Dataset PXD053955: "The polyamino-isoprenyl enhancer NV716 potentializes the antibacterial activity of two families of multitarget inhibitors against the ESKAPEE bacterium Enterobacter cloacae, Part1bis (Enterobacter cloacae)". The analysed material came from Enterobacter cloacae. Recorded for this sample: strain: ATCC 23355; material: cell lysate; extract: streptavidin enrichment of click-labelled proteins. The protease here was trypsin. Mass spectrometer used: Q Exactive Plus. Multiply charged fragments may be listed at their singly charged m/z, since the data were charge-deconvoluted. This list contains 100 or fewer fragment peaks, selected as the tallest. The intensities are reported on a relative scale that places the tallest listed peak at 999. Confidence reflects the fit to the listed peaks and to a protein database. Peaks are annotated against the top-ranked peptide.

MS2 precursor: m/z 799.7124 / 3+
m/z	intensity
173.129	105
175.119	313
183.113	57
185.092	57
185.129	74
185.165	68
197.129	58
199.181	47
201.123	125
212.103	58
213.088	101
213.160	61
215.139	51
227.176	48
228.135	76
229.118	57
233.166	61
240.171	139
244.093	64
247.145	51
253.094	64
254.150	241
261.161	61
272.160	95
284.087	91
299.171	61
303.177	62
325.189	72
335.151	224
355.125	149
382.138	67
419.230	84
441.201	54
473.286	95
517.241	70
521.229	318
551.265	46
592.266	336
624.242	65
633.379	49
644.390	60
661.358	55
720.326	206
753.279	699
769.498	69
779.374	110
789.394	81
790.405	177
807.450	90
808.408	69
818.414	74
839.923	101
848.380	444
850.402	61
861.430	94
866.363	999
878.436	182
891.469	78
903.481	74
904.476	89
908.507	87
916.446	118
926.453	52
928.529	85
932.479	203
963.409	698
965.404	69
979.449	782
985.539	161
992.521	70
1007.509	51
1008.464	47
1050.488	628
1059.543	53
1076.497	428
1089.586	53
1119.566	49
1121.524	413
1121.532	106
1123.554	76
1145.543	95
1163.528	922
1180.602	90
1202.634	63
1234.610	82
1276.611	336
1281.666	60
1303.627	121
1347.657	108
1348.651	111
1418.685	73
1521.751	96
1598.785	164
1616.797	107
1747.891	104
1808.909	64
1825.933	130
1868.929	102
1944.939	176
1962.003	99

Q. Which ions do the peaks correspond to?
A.
| m/z | ion |
|---|---|
| 175.119 | y1 +R |
| 335.151 | y2 +C[Carbamidomethyl] |
| 521.229 | y3 +W |
| 592.266 | y4 +A |
| 720.326 | y5 +Q |
| 848.380 | y6 +Q |
| 963.409 | y7 +D |
| 1076.497 | y8 +I |
| 1163.528 | y9 +S |
| 1276.611 | y10 +L |
| 1347.657 | y11 +A |
| 1418.685 | y12 +A |
| 253.094 | b2 +DH |
| 382.138 | b3 +E |
| 624.242 | b6 +AGN |
| 753.279 | b7 +E |
| 866.363 | b8 +I |
| 979.449 | b9 +L |
| 1050.488 | b10 +A |
| 1121.524 | b11 +A |
| 1234.610 | b12 +L |
| 1303.627 | b13-H2O |
| 173.129 | internal LS-CO |
| 183.113 | internal LS-H2O |
| 185.129 | internal LA |
| 199.181 | internal IL-CO |
| 201.123 | internal LS |
| 227.176 | internal IL |
| 229.118 | internal ID |
| 244.093 | internal NE |
| 254.150 | internal ALS-H2O |
| 272.160 | internal ALS |
| 1348.651 | y11 13C |

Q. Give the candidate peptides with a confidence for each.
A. DHEAGNEILAALSIDQQAWC[Carbamidomethyl]R
Estimated probability: 99%

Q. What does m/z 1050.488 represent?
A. m/z 1050.488 is labelled b10, which refers to the first 10 residues (DHEAGNEILA), charge 1+.

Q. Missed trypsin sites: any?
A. No missed sites.

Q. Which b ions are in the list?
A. b2, b3, b6, b7, b8, b9, b10, b11 and b12.

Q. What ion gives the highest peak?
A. At m/z 866.363 the ion is b8, which denotes the first 8 residues (DHEAGNEI), charge 1+.